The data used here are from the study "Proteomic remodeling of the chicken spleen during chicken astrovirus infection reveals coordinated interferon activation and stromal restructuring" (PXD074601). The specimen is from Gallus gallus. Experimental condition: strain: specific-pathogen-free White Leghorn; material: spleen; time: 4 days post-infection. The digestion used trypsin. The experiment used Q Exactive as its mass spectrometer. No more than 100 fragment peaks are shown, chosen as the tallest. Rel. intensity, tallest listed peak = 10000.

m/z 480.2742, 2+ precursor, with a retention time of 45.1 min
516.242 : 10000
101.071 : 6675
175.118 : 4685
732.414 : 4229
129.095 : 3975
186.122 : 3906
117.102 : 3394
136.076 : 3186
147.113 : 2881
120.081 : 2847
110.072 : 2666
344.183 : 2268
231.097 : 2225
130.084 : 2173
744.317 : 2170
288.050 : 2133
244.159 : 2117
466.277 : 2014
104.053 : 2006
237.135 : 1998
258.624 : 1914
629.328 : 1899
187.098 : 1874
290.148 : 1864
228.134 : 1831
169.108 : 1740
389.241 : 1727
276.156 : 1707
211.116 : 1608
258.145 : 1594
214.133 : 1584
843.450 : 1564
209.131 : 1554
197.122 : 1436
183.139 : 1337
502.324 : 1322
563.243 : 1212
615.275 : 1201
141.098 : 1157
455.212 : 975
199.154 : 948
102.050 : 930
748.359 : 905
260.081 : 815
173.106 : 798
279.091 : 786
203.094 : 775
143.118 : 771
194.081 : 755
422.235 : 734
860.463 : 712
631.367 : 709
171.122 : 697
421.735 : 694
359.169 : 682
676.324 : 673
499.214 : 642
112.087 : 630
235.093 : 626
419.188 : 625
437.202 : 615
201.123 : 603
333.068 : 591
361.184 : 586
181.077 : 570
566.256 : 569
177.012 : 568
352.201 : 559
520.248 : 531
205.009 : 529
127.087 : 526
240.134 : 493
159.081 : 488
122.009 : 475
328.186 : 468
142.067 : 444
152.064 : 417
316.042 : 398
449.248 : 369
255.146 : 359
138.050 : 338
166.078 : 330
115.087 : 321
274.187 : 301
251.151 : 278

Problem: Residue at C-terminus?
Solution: Lysine, i.e. K.

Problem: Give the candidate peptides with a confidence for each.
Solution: VQTELLEK
How sure: 99%

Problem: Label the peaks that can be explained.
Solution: [(147.113, "y1 +K"), (276.156, "y2 +E"), (389.241, "y3 +L"), (502.324, "y4 +L"), (631.367, "y5 +E"), (732.414, "y6 +T"), (228.134, "b2 +VQ"), (258.145, "y2-H2O"), (843.450, "y7-NH3"), (421.735, "y7-H2O++"), (101.071, "imm Q"), (422.235, "y7-H2O++ isotope")]

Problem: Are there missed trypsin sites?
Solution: Missed sites: 0.